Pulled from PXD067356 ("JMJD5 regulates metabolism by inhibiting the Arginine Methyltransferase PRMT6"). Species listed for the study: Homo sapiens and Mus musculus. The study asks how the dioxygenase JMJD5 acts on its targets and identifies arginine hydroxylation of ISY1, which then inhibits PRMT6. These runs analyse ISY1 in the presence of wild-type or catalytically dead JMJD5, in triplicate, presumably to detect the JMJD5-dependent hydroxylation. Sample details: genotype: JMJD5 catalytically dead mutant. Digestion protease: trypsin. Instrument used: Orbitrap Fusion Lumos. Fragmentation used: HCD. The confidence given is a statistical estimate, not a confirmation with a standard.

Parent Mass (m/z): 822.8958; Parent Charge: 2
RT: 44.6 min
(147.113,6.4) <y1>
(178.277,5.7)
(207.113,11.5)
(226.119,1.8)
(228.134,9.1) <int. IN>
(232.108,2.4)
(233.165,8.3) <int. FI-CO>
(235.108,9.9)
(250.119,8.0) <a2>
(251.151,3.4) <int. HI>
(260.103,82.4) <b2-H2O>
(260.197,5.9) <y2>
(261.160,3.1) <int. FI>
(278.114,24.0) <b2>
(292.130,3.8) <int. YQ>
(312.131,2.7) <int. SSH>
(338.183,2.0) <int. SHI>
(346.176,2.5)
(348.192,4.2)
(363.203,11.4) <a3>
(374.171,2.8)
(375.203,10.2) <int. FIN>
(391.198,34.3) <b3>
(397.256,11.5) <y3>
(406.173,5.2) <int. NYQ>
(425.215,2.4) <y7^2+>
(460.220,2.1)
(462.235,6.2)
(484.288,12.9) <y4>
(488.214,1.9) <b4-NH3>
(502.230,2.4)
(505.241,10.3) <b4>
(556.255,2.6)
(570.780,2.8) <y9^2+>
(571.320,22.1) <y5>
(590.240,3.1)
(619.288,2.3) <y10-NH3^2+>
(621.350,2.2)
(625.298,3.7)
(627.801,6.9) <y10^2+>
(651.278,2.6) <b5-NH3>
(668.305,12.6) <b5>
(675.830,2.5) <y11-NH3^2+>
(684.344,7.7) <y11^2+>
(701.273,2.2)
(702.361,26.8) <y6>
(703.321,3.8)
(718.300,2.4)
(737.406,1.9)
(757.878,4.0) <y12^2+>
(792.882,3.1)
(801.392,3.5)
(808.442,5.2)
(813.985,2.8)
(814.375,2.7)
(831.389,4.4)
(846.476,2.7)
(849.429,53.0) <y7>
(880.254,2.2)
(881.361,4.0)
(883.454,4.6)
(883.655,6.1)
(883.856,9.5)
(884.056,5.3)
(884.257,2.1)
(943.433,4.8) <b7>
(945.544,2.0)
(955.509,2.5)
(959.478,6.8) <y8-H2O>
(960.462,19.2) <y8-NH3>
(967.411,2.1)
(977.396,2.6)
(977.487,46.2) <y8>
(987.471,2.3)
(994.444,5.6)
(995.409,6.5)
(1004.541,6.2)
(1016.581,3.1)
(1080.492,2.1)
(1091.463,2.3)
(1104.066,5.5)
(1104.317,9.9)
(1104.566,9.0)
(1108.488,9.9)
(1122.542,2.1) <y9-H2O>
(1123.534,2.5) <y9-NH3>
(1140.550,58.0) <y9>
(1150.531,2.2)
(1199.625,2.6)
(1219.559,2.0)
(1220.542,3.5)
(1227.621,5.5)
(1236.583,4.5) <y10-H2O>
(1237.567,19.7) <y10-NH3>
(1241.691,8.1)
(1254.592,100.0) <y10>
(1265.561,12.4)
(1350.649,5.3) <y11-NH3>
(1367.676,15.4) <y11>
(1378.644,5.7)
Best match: (+43.01)-SFINYQFMSSHIK [0.90]
Molecular formula: C75H109N19O21S | Matched intensity: 74% | Cleavages seen: 12 of 12 | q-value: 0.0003 | Residues the ladder does not order: none